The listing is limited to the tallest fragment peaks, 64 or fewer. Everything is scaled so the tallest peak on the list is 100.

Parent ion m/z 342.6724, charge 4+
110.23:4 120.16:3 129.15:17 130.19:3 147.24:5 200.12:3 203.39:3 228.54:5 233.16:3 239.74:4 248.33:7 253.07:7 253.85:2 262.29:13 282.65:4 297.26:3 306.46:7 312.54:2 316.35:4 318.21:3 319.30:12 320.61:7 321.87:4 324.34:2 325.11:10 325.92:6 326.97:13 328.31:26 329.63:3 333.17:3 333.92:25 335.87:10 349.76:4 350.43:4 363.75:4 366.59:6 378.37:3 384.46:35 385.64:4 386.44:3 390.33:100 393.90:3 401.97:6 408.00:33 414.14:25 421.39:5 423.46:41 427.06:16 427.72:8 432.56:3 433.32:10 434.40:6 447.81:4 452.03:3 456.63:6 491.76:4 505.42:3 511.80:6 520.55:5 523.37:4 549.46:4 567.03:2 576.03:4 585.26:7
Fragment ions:
y1: 147.24
y2: 262.29
y3: 319.30
y7^2+: 423.46
y8^3+: 328.31
y10^3+: 390.33
y11^3+: 433.32
b5: 523.37
b6^2+: 335.87
b11^3+: 408.00
y1-18: 129.15
b6-18^2+: 326.97
imm H: 110.23
imm F: 120.16
Best match: AKADHFIEHGDK (high, 99%)
Molecular formula: C60H90N18O19 | Calculated mass: 1366.6630 Da | Matched intensity: 49% | Cleavages seen: 8 of 11 | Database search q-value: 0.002 | Stretches of unproven order: A3-D4, I7-H9

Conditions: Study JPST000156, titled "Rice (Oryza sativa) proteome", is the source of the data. The analysed material came from Oryza sativa. The protein sample was treated with trypsin for digestion. Which instrument? LTQ Orbitrap. Fragment masses are of low resolution, good to about 0.5 m/z.